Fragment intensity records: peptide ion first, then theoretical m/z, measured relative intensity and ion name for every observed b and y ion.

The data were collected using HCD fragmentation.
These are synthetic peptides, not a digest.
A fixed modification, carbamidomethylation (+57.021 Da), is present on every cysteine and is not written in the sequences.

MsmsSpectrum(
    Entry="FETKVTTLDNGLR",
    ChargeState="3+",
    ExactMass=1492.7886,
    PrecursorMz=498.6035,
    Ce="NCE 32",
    mz_values=np.array([175.119,277.118,288.203,344.193,345.224,353.692,378.166,404.216,459.267,506.261,558.822,574.294,575.293,605.329,609.346,673.867,687.378,706.377,788.426,807.425,889.474,988.542,1035.536]),
    intensity_values=np.array([14,24,4,2,21,1,4,1,61,3,6,100,27,8,11,4,30,6,19,11,33,23,1]),
    label=["y1","b2","y2","y6^2","y3","b6^2","b3","b7^2","y4","b4","y10^2","y5","b10^2","b5","y11^2","y12^2","y6","b6","y7","b7","y8","y9","b9"]
)

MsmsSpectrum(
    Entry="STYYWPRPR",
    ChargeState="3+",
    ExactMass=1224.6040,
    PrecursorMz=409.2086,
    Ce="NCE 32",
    mz_values=np.array([175.119,189.087,263.166,272.172,356.206,428.273,437.738,519.269,525.326,569.793,711.405,874.468]),
    intensity_values=np.array([7,13,23,11,34,1,63,100,34,16,9,4]),
    label=["y1","b2","y4^2","y2","y5^2","y3","y6^2","y7^2","y4","y8^2","y5","y6"]
)

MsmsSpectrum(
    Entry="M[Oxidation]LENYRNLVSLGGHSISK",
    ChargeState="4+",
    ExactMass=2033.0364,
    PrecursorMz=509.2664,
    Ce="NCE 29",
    mz_values=np.array([147.113,234.145,261.127,286.164,314.674,328.854,343.185,347.229,390.169,399.727,434.261,443.243,456.597,469.213,492.777,510.951,525.755,548.965,571.320,575.290,591.980,606.341,618.806,628.341,629.674,675.348,685.363,765.923,798.447,822.944,885.479,887.466,937.420,984.547,1050.504]),
    intensity_values=np.array([24,14,19,12,12,2,36,5,7,31,24,74,5,10,21,14,17,19,14,5,67,5,10,24,19,5,100,2,24,5,57,7,5,2,2]),
    label=["y1","y2","b2","y5^2","y6^2","y10^3","y7^2","y3","b3","y8^2","y4","y9^2","y13^3","b7^2","y10^2","y14^3","b8^2","y15^3","y5","b9^2","y16^3","y12^2","b10^2","y6","y17^3","b11^2","y7","y14^2","y8","y15^2","y9","y16^2","b7","y10","b8"]
)

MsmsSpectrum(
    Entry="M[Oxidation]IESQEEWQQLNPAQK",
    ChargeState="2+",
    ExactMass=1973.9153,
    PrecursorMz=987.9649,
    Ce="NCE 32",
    mz_values=np.array([147.113,261.127,275.171,346.208,390.169,443.261,477.201,557.304,605.260,670.388,734.303,798.447,863.345,926.505,1049.424,1112.585,1177.483,1241.627,1370.670,1498.729,1585.760,1714.803]),
    intensity_values=np.array([5,35,13,12,39,100,5,38,2,15,5,16,7,15,2,19,2,15,16,5,12,5]),
    label=["y1","b2","y2","y3","b3","y4","b4","y5","b5","y6","b6","y7","b7","y8","b8","y9","b9","y10","y11","y12","y13","y14"]
)

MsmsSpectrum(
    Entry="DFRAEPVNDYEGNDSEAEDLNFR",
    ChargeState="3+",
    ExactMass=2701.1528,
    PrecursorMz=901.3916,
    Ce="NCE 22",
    mz_values=np.array([175.119,322.187,436.230,522.741,549.314,604.273,619.283,655.286,664.341,668.794,683.797,716.336,748.318,754.326,793.384,811.840,815.405,829.850,855.356,864.421,887.364,919.877,929.448,944.385,955.395,993.464,1019.917,1042.446,1044.474,1077.430,1080.496,1133.972,1195.523,1207.538,1264.528,1309.566,1336.580,1366.587,1495.630,1507.645]),
    intensity_values=np.array([14,20,38,28,17,16,89,10,49,31,23,6,21,9,60,34,40,12,31,100,10,30,25,15,32,36,22,32,39,16,44,7,28,24,7,9,34,33,14,8]),
    label=["y1","y2","y3","b9^2","y4","b10^2","b5","y11^2","y5","b11^2","y12^2","b6","y13^2","b13^2","y6","b14^2","b7","y14^2","b15^2","y7","y15^2","b16^2","b8","y16^2","b17^2","y8","b18^2","y18^2","b9","b19^2","y9","b20^2","y10","b10","b22^2","y11","b11","y12","y13","b13"]
)

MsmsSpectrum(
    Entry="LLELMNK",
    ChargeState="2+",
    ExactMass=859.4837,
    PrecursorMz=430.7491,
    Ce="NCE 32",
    mz_values=np.array([147.113,227.175,261.156,356.218,392.196,505.280,634.323,747.407]),
    intensity_values=np.array([10,33,64,18,45,39,100,49]),
    label=["y1","b2","y2","b3","y3","y4","y5","y6"]
)

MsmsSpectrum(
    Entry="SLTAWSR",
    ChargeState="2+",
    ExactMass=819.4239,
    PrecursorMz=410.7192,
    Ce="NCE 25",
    mz_values=np.array([175.119,201.123,260.137,262.151,302.171,310.661,448.230,519.267,620.315]),
    intensity_values=np.array([2,25,2,4,5,4,25,25,100]),
    label=["y1","b2","y4^2","y2","b3","y5^2","y3","y4","y5"]
)

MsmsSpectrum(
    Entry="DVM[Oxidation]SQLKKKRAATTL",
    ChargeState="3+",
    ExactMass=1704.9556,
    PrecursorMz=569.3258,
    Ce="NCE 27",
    mz_values=np.array([132.102,215.103,233.150,362.138,444.785,508.832,565.374,629.404,632.373,672.920,686.890,690.313,737.414,746.437,760.468,787.938,888.562]),
    intensity_values=np.array([23,20,9,7,2,4,3,4,2,40,3,1,14,100,2,28,1]),
    label=["y1","b2","y2","b3","y8^2","y9^2","y10^2","y11^2","y6","y12^2","b12^2","b6","b13^2","y13^2","y7","b14^2","y8"]
)

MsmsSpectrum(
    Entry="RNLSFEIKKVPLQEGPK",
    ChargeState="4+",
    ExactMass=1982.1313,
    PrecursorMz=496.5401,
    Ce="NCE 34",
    mz_values=np.array([147.113,236.137,244.166,271.151,279.648,301.187,374.193,384.235,384.716,405.912,412.927,430.230,438.263,455.942,471.267,475.957,494.782,498.298,504.964,518.644,558.288,561.658,562.345,580.665,608.364,613.016,618.336,618.887,656.890,671.372,683.409,713.432,747.378,756.943,768.425,777.462,800.459,841.983,860.462,867.493,870.494,988.557,995.588,1116.652,1123.683]),
    intensity_values=np.array([54,13,28,34,3,66,4,55,49,4,19,45,24,1,100,9,3,9,6,4,24,4,34,13,48,4,57,13,4,27,10,7,61,9,70,3,3,1,18,18,4,7,13,1,3]),
    label=["y1","b4^2","y2","b2","y5^2","y3","b6^2","b3","y7^2","b10^3","y11^3","y4","b11^3","y12^3","b4","b12^3","b8^2","y9^2","y13^3","b13^3","y5","b14^3","y10^2","b15^3","b10^2","b16^3","b5","y11^2","b11^2","y6","y12^2","b12^2","b6","y13^2","y7","b13^2","y14^2","b14^2","b7","y8","b15^2","b8","y9","b9","y10"]
)